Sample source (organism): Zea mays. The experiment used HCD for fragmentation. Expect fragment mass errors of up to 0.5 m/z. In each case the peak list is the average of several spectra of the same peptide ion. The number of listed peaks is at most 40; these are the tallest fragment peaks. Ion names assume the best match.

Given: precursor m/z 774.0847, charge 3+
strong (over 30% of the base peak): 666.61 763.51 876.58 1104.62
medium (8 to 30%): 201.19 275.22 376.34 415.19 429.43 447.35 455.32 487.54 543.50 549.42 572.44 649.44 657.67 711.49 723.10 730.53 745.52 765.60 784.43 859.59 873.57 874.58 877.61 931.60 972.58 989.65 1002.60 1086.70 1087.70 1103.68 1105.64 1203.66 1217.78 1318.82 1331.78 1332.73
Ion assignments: {"y2 +QK": 275.22, "y3 +T": 376.34, "y4 +A": 447.35, "y6 +TT": 649.44, "y7 +N": 763.51, "y8 +L": 876.58, "y9 +I": 989.65, "y10 +D": 1104.62, "y11 +L": 1217.78, "y12 +T": 1318.82, "b8": 873.57, "b9 +E": 1002.60, "b10 +T": 1103.68, "b12 +LD": 1331.78, "b12++": 666.61, "b13++ +I": 723.10, "y4-H2O": 429.43, "y7-H2O": 745.52, "y8-NH3": 859.59, "y9-NH3": 972.58, "b10-H2O++": 543.50, "b12-H2O++": 657.67, "y10-H2O or b10-NH3": 1086.70, "b20++ or y20-H2O++": 1087.70, "y8 iso1": 877.61, "y10 iso1": 1105.64, "b12 iso1": 1332.73}
Suggested sequence: KYGAKPDIETLDILNTTATQK, 0.99
Calculated monoisotopic mass: 2319.2322 Da | Matched intensity: 82% | Stretches of unproven order: K1-I8, Q20-K21